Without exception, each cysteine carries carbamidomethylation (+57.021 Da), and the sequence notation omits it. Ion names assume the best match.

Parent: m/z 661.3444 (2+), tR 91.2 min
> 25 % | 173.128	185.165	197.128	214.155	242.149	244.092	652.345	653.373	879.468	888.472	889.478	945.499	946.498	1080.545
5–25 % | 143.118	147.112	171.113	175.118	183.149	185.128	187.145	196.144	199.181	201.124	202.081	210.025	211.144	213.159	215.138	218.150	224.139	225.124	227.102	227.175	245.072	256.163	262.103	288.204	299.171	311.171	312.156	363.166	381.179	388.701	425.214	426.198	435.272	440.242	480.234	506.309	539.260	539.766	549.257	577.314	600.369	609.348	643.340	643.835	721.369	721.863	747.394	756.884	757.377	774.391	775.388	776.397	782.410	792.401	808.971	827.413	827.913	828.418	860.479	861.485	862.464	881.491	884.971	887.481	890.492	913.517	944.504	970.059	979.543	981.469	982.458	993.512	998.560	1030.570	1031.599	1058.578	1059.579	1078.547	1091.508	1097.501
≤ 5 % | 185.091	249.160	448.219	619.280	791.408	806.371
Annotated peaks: 175.118 = y1 +R; 288.204 = y2 +L; 435.272 = y3 +F; 506.309 = y4 +A; 653.373 = y5 +F; 782.410 = y6 +E; 879.468 = y7 +P; 440.242 = y7++; 993.512 = y8 +N; 1080.545 = y9 +S; 242.149 = b2 +QI; 224.139 = b2-H2O; 225.124 = b2-NH3; 311.171 = b3-H2O; 312.156 = b3-NH3; 425.214 = b4-H2O; 426.198 = b4-NH3; 214.155 = a2; 652.345 = parent-H2O++
Peptide matches:
  QISNPEFAFLR (99%)
Calculated mass: 1320.6826 Da; Mass error: -6.3 ppm; Share of listed intensity explained: 34%; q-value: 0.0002; Specificity: one end was not made by the enzyme; Residues the ladder does not order: Q1-I2

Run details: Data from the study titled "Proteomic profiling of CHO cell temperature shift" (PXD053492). The sample was obtained from Cricetulus griseus. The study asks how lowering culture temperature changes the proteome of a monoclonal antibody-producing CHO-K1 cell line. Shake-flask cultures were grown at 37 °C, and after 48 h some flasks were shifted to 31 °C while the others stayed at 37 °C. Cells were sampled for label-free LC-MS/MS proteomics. Sample details: strain: CHO-K1 (monoclonal antibody producing); material: cells; medium: SFM-II; treatment: 37 °C (no shift). Proteins were digested with trypsin. Instrument = Orbitrap Eclipse; fragmentation = HCD.